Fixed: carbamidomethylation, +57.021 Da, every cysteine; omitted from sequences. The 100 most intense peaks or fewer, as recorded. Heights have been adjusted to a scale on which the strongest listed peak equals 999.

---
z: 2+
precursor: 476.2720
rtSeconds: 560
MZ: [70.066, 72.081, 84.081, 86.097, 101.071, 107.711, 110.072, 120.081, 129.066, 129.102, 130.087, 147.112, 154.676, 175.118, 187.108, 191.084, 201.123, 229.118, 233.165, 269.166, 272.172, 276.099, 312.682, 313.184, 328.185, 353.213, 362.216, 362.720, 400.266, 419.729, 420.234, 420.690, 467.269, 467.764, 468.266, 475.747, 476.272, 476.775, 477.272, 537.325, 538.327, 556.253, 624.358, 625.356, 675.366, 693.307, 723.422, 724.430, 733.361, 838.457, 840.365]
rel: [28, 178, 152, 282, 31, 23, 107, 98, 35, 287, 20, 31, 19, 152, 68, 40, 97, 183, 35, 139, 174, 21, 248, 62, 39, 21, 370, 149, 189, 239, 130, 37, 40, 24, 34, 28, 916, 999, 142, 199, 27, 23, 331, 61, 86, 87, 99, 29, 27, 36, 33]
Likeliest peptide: LDVSHKPR
Confidence: 99%
Calculated mass: 950.5298 Da
Mass error: -0.3 ppm
Bond coverage: 7 of 7
Source protein: Methionine--tRNA ligase, cytoplasmic (100118578, A0A7M7LKN2)
Protein positions: 98-105
Order not fixed by the main ion series: none
What each peak is: 476.775 is precursor^2+ iso1 | 476.272 is precursor^2+ | 362.216 is y6^2+ | 624.358 is y5 | 86.097 is imm L/I | 312.682 is y5^2+ | 419.729 is y7^2+ | 537.325 is y4 | 400.266 is y3 | 229.118 is b2 | 72.081 is imm V | 272.172 is y2 | 175.118 is y1 | 84.081 is imm K-NH3 | 362.720 is y6^2+ iso1 | 477.272 is precursor^2+ iso2 | 269.166 is y4^2+ | 420.234 is y7^2+ iso1 | 110.072 is imm H | 723.422 is y6 | 201.123 is a2 | 187.108 is int(VS) | 313.184 is y5^2+ iso1 | 625.356 is y5 iso1 | 467.269 is precursor-H2O^2+ | 328.185 is b3 | 838.457 is y7 | 724.430 is y6 iso1 | 70.066 is imm P | 538.327 is y4 iso1 | 353.213 is y6-H2O^2+

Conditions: Species sampled: Nasonia vitripennis. Peptides were produced with trypsin as the protease. Source instrument: Q Exactive HF.